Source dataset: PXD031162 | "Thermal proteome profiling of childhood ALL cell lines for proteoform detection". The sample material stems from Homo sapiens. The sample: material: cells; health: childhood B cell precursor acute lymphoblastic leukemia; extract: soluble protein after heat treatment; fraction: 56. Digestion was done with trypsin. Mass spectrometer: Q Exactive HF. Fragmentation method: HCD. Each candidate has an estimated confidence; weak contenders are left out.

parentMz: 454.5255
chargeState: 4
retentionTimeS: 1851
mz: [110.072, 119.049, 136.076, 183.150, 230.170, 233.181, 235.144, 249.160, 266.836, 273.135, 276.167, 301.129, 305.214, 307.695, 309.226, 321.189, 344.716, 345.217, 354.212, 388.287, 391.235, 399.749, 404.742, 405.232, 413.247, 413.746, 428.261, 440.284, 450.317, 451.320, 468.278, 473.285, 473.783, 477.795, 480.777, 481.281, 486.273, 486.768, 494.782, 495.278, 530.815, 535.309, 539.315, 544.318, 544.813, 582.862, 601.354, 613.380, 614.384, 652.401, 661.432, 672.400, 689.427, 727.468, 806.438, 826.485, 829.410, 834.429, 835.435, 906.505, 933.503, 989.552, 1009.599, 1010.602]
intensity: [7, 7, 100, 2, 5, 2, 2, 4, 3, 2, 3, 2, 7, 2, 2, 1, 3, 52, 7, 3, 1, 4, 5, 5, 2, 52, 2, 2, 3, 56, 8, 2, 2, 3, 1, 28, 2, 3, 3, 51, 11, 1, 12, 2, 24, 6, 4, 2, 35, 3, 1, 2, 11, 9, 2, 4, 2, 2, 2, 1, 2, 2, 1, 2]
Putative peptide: (tmtpro)-RLN(deam)HYVLYK(tmtpro) 98%
Mods: a TMTpro tag on the N-terminus, deamidation on N3 and a TMTpro tag on K9
Elemental formula: C73[13C]14H137N17[15N]4O20
Matched intensity: 74%
Cleavages seen: 6 of 8
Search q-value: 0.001
From protein: 26S proteasome non-ATPase regulatory subunit 3 (PSMD3, O43242)
Precursor neutral mass: 1814.073 Da
Order taken from the database: R1-N3
Explained peaks:
110.072: H immonium
136.076: Y immonium
273.135: internal-HY-CO
276.167: b4^3
301.129: internal-HY
305.214: tag ion
307.695: y2^2
345.217: b3^2
404.742: b4-H2O^2
405.232: b4-NH3^2
413.746: b4^2
451.320: y1
486.273: b5-H2O^2
486.768: b5-NH3^2
495.278: b5^2
544.813: b6^2
601.354: b7^2
614.384: y2
661.432: a3
672.400: b3-NH3
689.427: b3
727.468: y3
826.485: b4
989.552: b5